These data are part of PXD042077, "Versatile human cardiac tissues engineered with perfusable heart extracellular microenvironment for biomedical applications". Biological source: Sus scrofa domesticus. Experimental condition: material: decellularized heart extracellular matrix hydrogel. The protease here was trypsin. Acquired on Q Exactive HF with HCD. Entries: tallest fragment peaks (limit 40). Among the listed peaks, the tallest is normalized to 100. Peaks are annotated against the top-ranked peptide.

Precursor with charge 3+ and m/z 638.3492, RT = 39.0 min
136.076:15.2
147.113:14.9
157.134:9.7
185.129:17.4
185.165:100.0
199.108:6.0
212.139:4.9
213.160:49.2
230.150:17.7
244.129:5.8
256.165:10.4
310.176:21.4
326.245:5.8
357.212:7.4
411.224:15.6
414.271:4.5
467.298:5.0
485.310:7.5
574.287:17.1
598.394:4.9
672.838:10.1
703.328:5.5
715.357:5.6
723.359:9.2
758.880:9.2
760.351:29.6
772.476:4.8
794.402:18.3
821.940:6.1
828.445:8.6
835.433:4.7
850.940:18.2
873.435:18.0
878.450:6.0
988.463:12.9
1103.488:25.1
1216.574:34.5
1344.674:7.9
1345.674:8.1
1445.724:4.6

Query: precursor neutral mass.
The neutral mass is 1912.026 Da, from (m/z − 1.00728) × 3.

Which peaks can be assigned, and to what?
147.113	y1
310.176	y2
411.224	y3
574.287	y4
703.328	y5
760.351	y6
873.435	y7
988.463	y8
1103.488	y9
1216.574	y10
1344.674	y11
672.838	y11++
1445.724	y12
723.359	y12++
758.880	y13++
794.402	y14++
850.940	y15++
213.160	b2
326.245	b3
185.165	a2
157.134	internal IA-CO
185.129	internal IA
212.139	internal TK-H2O
230.150	internal TK
244.129	internal AAT
256.165	internal IAA
357.212	internal KLD
414.271	internal ATKL
136.076	immonium Y
1345.674	y11 isotope

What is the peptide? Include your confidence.
LVIAATKLDDIGEYTYK
Confidence: 99%

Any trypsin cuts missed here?
1; cleavage was missed after K7.

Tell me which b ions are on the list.
b2 and b3.

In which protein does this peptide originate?
Titin (A0A8D0P1X1), residues 2626 to 2642 (other genes whose proteins hold it: 31).